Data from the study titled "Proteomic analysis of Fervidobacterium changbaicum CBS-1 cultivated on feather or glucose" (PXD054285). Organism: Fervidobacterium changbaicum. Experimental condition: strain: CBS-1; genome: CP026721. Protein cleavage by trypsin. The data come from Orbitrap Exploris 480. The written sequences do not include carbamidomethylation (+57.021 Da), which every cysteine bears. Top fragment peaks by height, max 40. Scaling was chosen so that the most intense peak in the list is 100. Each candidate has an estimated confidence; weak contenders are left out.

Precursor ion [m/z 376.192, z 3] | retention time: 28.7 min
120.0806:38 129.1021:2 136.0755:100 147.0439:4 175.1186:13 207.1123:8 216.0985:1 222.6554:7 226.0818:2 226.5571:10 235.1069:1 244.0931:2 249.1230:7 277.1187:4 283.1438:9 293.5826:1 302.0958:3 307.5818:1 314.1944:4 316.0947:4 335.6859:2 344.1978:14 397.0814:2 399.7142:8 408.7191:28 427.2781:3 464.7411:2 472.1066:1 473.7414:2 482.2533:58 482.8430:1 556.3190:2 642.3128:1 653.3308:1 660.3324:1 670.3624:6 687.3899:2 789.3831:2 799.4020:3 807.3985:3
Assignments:
175.1186	y_1 +R
222.6554	y_3++ +IR
687.3899	y_5 +NE
344.1978	y_5++
408.7191	y_6++ +E
482.2533	y_7++ +F
314.1944	y_2-NH3
427.2781	y_3-NH3
556.3190	y_4-NH3
670.3624	y_5-NH3
335.6859	y_5-NH3++
799.4020	y_6-NH3
399.7142	y_6-H2O++
473.7414	y_7-NH3++
283.1438	a_2
216.0985	EN-CO internal
226.0818	EN-H2O internal
244.0931	EN internal
249.1230	FE-CO internal
277.1187	FE internal
120.0806	imm. F
136.0755	imm. Y
Interpretation: YFENEIRR
Assignment confidence: firm, 99%
Alternatives: -
Chemical formula: C50H75N15O15
Monoisotopic mass: 1125.5567 Da
Explained intensity: 86%
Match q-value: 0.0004
Protein match: FprA family A-type flavoprotein (CBS1_09745, A0ABX5QU41)
Organism: Fervidobacterium changbaicum
Precursor neutral mass: 1125.554 Da
Residues the ladder does not order: N4-E5, I6-R7